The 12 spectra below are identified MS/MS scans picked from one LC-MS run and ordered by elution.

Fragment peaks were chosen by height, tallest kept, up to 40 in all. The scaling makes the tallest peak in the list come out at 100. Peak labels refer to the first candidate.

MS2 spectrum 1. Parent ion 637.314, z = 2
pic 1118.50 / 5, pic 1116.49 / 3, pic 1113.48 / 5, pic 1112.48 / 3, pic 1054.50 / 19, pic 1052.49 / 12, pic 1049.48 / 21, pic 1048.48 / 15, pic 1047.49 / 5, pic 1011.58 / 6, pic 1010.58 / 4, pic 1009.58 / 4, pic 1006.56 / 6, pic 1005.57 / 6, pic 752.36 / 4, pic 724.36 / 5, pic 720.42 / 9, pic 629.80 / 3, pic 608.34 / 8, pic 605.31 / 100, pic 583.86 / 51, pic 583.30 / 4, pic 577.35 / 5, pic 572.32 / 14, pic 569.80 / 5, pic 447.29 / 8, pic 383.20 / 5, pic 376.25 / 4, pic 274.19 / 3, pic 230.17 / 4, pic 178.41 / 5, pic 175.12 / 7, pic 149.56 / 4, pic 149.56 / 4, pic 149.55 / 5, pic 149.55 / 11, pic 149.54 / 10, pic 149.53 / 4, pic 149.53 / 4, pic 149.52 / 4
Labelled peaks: {"y1 +R": 175.12, "y2 +V": 274.19, "b4": 752.36, "y5-CH4SO": 572.32, "a4": 724.36, "precursor-CH4SO^2+": 605.31}
Proposed peptide: (+304.21)-SMDNM(+15.99)TVR
How sure: 85%
Could also be: other (15%)
Modified residues: a TMTpro tag on the N-terminus and oxidation on M5
Monoisotopic mass: 1272.6127 Da
Matched intensity: 33%
Bonds covered: 3 of 7
Taxon: Homo sapiens
Observed mass: 1272.613 Da

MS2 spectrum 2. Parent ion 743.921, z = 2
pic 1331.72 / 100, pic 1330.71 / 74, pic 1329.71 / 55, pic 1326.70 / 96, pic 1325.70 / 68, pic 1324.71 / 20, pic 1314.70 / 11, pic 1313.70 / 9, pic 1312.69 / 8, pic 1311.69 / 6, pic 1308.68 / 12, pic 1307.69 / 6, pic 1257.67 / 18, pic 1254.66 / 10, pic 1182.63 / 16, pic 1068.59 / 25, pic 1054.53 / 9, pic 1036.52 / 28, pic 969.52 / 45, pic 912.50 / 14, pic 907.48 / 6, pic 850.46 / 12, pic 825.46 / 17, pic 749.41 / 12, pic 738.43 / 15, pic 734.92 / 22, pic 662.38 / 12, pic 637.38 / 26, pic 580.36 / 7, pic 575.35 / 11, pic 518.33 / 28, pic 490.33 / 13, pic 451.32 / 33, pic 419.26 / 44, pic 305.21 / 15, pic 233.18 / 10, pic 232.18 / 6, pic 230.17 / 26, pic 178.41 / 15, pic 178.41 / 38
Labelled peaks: {"y1 +K(+304.21)": 451.32, "y2 +E": 580.36, "y3 +G": 637.38, "y4 +T": 738.43, "y5 +S": 825.46, "y6 +S": 912.50, "y7 +G": 969.52, "y8 +V": 1068.59, "b1 +(+304.21)-N": 419.26, "b2 +V": 518.33, "b3 +G": 575.35, "b4 +S": 662.38, "b5 +S": 749.41, "b6 +T": 850.46, "b7 +G": 907.48, "b8 +E": 1036.52, "a2": 490.33, "precursor-H2O^2+": 734.92, "intact tag": 305.21}
Proposed peptide: (+304.21)-NVGSSTGEK(+304.21)
How sure: 99%
Modified residues: a TMTpro tag on the N-terminus and a TMTpro tag on K9
Monoisotopic mass: 1485.8284 Da
Matched intensity: 39%
Bonds covered: 8 of 8
Taxon: Homo sapiens
Observed mass: 1485.827 Da

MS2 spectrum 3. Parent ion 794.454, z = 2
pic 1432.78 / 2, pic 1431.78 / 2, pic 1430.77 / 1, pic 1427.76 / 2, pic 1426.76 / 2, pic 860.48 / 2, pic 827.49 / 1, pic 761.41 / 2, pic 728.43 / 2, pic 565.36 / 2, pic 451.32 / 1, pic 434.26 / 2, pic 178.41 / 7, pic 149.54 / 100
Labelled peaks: {"y1 +K(+304.21)": 451.32, "y3 +GG": 565.36, "y4 +Y": 728.43, "y5 +V": 827.49, "b1 +(+304.21)-E": 434.26, "b4 +AQQ": 761.41, "b5 +V": 860.48}
Proposed peptide: (+304.21)-EAQQVYGGK(+304.21)
How sure: 90%
Modified residues: a TMTpro tag on the N-terminus and a TMTpro tag on K9
Monoisotopic mass: 1586.8914 Da
Matched intensity: 9%
Bonds covered: 5 of 8
Taxon: Homo sapiens
Observed mass: 1586.893 Da

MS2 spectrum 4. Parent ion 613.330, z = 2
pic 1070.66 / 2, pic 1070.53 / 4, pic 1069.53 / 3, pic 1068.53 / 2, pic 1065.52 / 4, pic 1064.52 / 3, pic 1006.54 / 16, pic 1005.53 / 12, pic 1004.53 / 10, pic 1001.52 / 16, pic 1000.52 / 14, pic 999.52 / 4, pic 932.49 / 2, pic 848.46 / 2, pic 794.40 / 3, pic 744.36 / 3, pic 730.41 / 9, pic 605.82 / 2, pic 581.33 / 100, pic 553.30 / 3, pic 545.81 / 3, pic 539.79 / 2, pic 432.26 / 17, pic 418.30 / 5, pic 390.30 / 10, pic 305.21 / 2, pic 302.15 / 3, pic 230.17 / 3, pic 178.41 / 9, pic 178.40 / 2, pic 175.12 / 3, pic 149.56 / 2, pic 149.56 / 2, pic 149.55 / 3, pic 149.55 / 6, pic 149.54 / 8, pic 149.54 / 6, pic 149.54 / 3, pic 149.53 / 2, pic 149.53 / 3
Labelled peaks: {"y1 +R": 175.12, "y4 +LSG": 432.26, "b1 +(+304.21)-I": 418.30, "b4 +M(+15.99)ND": 794.40, "y3-NH3": 302.15, "y7-CH4SO": 744.36, "b4-CH4SO": 730.41, "a1": 390.30, "precursor-CH4SO^2+": 581.33, "intact tag": 305.21}
Proposed peptide: (+304.21)-IM(+15.99)NDLSGR
How sure: 90%
Modified residues: a TMTpro tag on the N-terminus and oxidation on M2
Monoisotopic mass: 1224.6457 Da
Matched intensity: 50%
Bonds covered: 3 of 7
Taxon: Homo sapiens
Observed mass: 1224.645 Da

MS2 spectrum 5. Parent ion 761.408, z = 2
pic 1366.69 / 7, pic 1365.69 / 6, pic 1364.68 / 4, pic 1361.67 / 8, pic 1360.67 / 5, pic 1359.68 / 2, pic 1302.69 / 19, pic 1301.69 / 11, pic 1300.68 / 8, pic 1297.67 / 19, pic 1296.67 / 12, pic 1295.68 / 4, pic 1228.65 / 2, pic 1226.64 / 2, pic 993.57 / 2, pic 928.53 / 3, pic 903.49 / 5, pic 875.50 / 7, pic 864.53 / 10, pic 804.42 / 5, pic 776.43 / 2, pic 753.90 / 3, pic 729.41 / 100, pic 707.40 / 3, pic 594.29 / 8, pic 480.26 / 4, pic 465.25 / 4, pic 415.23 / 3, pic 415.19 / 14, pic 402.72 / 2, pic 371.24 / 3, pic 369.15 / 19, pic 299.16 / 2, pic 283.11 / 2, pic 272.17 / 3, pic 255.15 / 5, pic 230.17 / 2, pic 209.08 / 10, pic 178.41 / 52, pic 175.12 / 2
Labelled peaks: {"y1 +R": 175.12, "y2 +P": 272.17, "y3 +V": 371.24, "y8": 928.53, "b1 +(+304.21)-C(+57.02)": 465.25, "b2 +E": 594.29, "b4 +PI": 804.42, "b5 +V": 903.49, "y2-NH3": 255.15, "y8-CH4SO": 864.53, "y9-CH4SO": 993.57, "a4": 776.43, "a5": 875.50, "precursor-CH4SO^2+": 729.41}
Proposed peptide: (+304.21)-C(+57.02)EPIVM(+15.99)TVPR
How sure: 90%
Modified residues: a TMTpro tag on the N-terminus, carbamidomethylation on C1 and oxidation on M6
Monoisotopic mass: 1520.8016 Da
Matched intensity: 41%
Bonds covered: 7 of 9
Taxon: Homo sapiens
Observed mass: 1520.801 Da

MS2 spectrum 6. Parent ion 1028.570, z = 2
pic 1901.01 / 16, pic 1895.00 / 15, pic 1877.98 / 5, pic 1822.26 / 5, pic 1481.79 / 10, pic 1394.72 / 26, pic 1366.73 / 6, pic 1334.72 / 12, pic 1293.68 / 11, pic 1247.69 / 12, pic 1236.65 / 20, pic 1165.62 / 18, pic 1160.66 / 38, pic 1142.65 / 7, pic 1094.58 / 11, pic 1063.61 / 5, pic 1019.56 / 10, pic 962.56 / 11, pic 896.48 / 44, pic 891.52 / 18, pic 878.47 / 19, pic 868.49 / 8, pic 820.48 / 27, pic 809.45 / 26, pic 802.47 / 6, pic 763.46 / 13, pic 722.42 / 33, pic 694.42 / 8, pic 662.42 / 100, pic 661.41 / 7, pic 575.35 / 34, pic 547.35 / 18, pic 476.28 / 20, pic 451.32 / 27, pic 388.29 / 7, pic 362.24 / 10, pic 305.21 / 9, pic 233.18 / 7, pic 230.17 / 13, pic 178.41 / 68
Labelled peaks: {"y1 +K(+304.21)": 451.32, "y3 +PN": 662.42, "y4 +T": 763.46, "y5 +G": 820.48, "y6 +A": 891.52, "y7 +A": 962.56, "y8 +T": 1063.61, "y9 +P": 1160.66, "y10 +S": 1247.69, "y11 +S": 1334.72, "y12 +F": 1481.79, "b1 +(+304.21)-G": 362.24, "b2 +N": 476.28, "b3 +V": 575.35, "b4 +F": 722.42, "b5 +S": 809.45, "b6 +S": 896.48, "b8 +PT": 1094.58, "b9 +A": 1165.62, "b10 +A": 1236.65, "b11 +G": 1293.68, "b12 +T": 1394.72, "y5-H2O": 802.47, "y9-H2O": 1142.65, "b6-H2O": 878.47, "a3": 547.35, "a4": 694.42, "a6": 868.49, "a12": 1366.73, "precursor-H2O^2+": 1019.56, "intact tag": 305.21}
Proposed peptide: (+304.21)-GNVFSSPTAAGTPNK(+304.21)
How sure: 99%
Modified residues: a TMTpro tag on the N-terminus and a TMTpro tag on K15
Monoisotopic mass: 2055.1246 Da
Matched intensity: 81%
Bonds covered: 13 of 14
Taxon: Homo sapiens
Observed mass: 2055.125 Da

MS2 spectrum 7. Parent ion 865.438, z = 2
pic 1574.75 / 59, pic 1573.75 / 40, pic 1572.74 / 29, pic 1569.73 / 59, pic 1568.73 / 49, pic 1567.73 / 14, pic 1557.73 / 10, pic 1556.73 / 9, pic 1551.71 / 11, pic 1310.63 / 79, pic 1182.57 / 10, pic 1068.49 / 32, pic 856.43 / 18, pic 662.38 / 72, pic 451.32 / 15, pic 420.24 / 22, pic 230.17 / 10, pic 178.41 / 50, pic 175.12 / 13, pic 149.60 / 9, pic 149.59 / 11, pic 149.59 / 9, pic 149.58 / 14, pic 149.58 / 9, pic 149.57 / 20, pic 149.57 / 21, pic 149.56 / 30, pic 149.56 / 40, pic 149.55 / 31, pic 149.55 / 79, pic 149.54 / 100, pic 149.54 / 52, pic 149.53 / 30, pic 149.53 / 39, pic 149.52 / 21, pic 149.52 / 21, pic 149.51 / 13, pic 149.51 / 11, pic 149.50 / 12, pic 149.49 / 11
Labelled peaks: {"y1 +R": 175.12, "y6": 662.38, "y11": 1182.57, "y13 +GA": 1310.63, "b1 +(+304.21)-D": 420.24, "b8": 1068.49, "precursor-H2O^2+": 856.43}
Proposed peptide: (+304.21)-DGAGNSFDLSSLSR
How sure: 90%
Modified residues: a TMTpro tag on the N-terminus
Monoisotopic mass: 1728.8603 Da
Matched intensity: 21%
Bonds covered: 4 of 13
Taxon: Homo sapiens
Observed mass: 1728.861 Da

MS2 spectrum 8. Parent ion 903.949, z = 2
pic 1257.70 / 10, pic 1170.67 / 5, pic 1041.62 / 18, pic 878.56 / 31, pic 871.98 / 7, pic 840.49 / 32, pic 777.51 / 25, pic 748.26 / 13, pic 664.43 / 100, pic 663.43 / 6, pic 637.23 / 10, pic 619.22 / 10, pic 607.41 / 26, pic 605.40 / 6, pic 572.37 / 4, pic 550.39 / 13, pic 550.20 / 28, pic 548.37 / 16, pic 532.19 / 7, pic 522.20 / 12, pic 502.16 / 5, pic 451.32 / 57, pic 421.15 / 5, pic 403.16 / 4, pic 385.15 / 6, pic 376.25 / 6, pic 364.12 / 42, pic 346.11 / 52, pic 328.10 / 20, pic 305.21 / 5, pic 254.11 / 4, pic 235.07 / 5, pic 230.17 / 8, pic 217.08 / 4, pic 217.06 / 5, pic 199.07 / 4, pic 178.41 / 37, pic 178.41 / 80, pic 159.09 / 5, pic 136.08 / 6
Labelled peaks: {"y1 +K(+304.21)": 451.32, "y2 +V": 550.39, "y3 +G": 607.41, "y4 +G": 664.43, "y5 +I": 777.51, "y6 +T": 878.56, "y7 +Y": 1041.62, "y8 +E": 1170.67, "y9 +S": 1257.70, "b2 +(+42.01)-SS": 217.08, "b3 +M(+15.99)": 364.12, "b4 +W": 550.20, "b5 +S": 637.23, "b2-H2O": 199.07, "b3-H2O": 346.11, "b4-H2O": 532.19, "b5-H2O": 619.22, "b6-H2O": 748.26, "a4": 522.20, "internal SM(+15.99)-H2O": 217.06, "internal SM(+15.99)": 235.07, "internal WSE-H2O": 385.15, "internal WSE": 403.16, "internal SM(+15.99)W": 421.15, "imm. Y": 136.08, "imm. W": 159.09, "intact tag": 305.21}
Proposed peptide: (+42.01)-SSM(+15.99)WSEYTIGGVK(+304.21)
How sure: 99%
Modified residues: acetylation on the N-terminus, oxidation on M3 and a TMTpro tag on K13
Monoisotopic mass: 1805.8830 Da
Matched intensity: 69%
Bonds covered: 11 of 12
Taxon: Homo sapiens
Observed mass: 1805.883 Da

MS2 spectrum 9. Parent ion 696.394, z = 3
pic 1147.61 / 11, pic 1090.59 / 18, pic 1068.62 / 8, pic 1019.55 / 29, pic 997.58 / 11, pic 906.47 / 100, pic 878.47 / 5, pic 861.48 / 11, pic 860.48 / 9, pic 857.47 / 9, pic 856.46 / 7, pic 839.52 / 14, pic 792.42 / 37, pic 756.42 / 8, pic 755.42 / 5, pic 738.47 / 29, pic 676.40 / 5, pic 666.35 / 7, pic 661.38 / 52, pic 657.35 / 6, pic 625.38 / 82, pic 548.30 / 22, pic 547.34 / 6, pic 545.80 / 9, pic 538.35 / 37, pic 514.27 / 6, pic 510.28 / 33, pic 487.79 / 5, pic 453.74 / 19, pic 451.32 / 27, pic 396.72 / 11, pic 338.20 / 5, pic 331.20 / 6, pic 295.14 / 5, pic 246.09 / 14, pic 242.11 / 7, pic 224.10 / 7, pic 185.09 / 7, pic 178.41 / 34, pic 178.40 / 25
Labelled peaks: {"y1 +K(+304.21)": 451.32, "y2 +S": 538.35, "y3 +S": 625.38, "y4 +L": 738.47, "y5 +T": 839.52, "y7 +GT": 997.58, "y8 +A": 1068.62, "b2 +(+304.21)-QD": 548.30, "b3 +L": 661.38, "b4 +M": 792.42, "b5 +N": 906.47, "b6 +I": 1019.55, "b7 +A": 1090.59, "b8 +G": 1147.61, "a5": 878.47, "internal MN": 246.09}
Proposed peptide: (+304.21)-QDLMNIAGTTLSSK(+304.21)
How sure: 99%
Modified residues: a TMTpro tag on the N-terminus and a TMTpro tag on K14
Monoisotopic mass: 2086.1589 Da
Matched intensity: 66%
Bonds covered: 12 of 13
Taxon: Homo sapiens
Observed mass: 2086.160 Da

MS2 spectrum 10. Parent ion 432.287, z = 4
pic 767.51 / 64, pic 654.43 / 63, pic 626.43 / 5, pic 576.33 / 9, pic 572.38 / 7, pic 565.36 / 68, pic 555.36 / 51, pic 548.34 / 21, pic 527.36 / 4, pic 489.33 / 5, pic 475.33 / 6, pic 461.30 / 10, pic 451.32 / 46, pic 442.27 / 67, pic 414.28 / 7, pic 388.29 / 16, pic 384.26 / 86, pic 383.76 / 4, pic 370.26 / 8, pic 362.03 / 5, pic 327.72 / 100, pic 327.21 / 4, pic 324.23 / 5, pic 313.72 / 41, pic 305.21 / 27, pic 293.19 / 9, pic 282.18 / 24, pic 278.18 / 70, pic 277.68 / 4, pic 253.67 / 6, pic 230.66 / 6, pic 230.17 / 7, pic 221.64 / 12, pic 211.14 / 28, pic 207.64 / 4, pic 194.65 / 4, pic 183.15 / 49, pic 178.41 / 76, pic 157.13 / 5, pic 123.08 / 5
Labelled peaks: {"y1 +K(+304.21)": 451.32, "y2 +N": 565.36, "b1 +(+304.21)-H": 442.27, "b1^2+": 221.64, "b2 +L": 555.36, "b2^2+": 278.18, "b3 +V": 654.43, "b3^2+": 327.72, "b4 +L": 767.51, "b4^2+": 384.26, "b6^2+ +PI": 489.33, "y2-NH3": 548.34, "b8-H2O^2+": 572.38, "a1": 414.28, "a2": 527.36, "a3": 626.43, "internal LP-CO": 183.15, "internal LP": 211.14, "internal PIA": 282.18, "internal LPI": 324.23, "intact tag": 305.21}
Proposed peptide: (+304.21)-HLVLPIALNK(+304.21)
How sure: 99%
Modified residues: a TMTpro tag on the N-terminus and a TMTpro tag on K10
Monoisotopic mass: 1725.1162 Da
Matched intensity: 78%
Bonds covered: 7 of 9
Taxon: Homo sapiens
Observed mass: 1725.119 Da

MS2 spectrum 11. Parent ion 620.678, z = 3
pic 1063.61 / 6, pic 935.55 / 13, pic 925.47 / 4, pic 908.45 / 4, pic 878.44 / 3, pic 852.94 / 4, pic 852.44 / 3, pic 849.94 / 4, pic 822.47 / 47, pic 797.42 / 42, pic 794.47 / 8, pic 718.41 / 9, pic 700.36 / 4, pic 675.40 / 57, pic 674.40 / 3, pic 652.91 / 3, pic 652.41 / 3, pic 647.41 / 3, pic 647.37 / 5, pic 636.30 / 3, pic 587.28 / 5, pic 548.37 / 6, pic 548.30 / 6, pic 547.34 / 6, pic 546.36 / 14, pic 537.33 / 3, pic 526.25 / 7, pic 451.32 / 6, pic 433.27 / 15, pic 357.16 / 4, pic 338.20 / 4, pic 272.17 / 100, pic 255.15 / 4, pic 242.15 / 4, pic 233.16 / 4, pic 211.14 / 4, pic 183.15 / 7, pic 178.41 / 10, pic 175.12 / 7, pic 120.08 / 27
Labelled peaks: {"y1 +R": 175.12, "y2 +P": 272.17, "y5 +AED": 587.28, "y6 +L": 700.36, "y7 +P": 797.42, "y8 +Q": 925.47, "b1 +(+304.21)-Q": 433.27, "b2 +L": 546.36, "b3 +E": 675.40, "b4 +F": 822.47, "b5 +L": 935.55, "b6 +Q": 1063.61, "y2-NH3": 255.15, "y8-NH3": 908.45, "a3": 647.41, "a4": 794.47, "internal PL-CO": 183.15, "internal PL": 211.14, "internal LQ": 242.15, "internal PLAED": 526.25, "imm. F": 120.08}
Proposed peptide: (+304.21)-QLEFLQPLAEDPR
How sure: 99%
Modified residues: a TMTpro tag on the N-terminus
Monoisotopic mass: 1859.0114 Da
Matched intensity: 81%
Bonds covered: 10 of 12
Taxon: Homo sapiens
Observed mass: 1859.012 Da

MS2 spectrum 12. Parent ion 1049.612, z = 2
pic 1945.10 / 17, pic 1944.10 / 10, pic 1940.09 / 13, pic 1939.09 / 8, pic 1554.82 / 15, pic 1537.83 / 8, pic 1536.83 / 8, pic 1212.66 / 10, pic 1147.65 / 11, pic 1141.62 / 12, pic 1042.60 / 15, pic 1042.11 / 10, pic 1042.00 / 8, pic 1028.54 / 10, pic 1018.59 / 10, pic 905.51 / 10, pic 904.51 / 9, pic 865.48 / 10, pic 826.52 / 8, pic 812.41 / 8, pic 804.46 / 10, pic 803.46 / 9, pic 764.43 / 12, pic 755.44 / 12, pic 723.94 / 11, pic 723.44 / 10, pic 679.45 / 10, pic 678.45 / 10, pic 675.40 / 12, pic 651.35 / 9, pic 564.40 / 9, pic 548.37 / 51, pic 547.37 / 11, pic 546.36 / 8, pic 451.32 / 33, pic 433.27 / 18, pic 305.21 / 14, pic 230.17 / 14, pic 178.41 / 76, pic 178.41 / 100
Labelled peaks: {"y1 +K(+304.21)": 451.32, "y2 +I": 564.40, "y3 +N": 678.45, "b1 +(+304.21)-Q": 433.27, "b2 +L": 546.36, "b3 +E": 675.40, "b4 +Q": 803.46, "b5 +T": 904.51, "intact tag": 305.21, "b5 isotope": 905.51}
Proposed peptide: (+304.21)-QLEQTLQQFNIK(+304.21)
How sure: 99%
Modified residues: a TMTpro tag on the N-terminus and a TMTpro tag on K12
Monoisotopic mass: 2097.2079 Da
Matched intensity: 20%
Bonds covered: 8 of 11
Taxon: Homo sapiens
Observed mass: 2097.209 Da

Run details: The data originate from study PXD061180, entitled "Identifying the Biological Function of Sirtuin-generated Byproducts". Species sampled: Homo sapiens. Conditions of this sample: strain: HCT116; material: cell lysate; extract: soluble fraction after 48-58 °C heat gradient; multiplexed treatments: water control, O-acetyl-ADP-ribose, ADP-ribose, nicotinamide, NAD, AMP (1 mM each). The sample was digested using trypsin. The fragmentation method was HCD, and the measurements were made on Orbitrap Fusion Lumos.